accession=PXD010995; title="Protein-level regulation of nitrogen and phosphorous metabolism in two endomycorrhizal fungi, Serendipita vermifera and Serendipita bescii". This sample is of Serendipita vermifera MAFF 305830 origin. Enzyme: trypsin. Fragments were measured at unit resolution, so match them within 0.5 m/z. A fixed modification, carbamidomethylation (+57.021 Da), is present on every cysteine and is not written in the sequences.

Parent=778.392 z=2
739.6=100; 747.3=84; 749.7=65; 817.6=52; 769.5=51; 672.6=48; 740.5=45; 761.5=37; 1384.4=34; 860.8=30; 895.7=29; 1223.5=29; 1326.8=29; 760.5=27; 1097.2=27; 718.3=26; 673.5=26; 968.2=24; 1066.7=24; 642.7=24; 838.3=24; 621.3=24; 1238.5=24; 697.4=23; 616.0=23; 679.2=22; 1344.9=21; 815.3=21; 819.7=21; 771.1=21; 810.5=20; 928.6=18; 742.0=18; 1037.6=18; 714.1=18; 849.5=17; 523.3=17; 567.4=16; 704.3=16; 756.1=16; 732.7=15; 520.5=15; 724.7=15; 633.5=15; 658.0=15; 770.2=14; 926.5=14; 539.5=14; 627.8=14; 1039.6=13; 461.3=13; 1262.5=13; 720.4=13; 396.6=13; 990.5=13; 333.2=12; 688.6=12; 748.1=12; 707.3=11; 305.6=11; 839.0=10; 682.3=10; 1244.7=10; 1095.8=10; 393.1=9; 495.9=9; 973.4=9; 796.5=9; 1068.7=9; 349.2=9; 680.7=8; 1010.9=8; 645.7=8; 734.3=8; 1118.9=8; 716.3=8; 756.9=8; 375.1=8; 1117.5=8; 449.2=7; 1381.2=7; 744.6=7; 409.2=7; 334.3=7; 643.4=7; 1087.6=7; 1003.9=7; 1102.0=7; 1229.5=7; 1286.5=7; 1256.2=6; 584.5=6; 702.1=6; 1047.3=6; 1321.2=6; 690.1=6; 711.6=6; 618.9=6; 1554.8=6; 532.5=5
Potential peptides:
- VIGGYDLVGDAYTGR, 99%
Modifications: none
Explained intensity: 25%
Bonds covered: 9 of 14
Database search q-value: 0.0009
Protein's organism: Serendipita vermifera
Precursor neutral mass: 1554.769 Da
Residues whose order the peaks leave open: V1-I2, D6-L7, A11-Y12, T13-R15
Fragment assignments: 333.2 (y3) | 567.4 (y5) | 672.6 (y13^2+) | 682.3 (y6) | 718.3 (b7) | 739.6 (y7) | 740.5 (y7 13C) | 769.5 (parent-H2O^2+) | 817.6 (b8) | 838.3 (y8) | 1066.7 (y10) | 1223.5 (b12) | 1229.5 (y11) | 1286.5 (y12)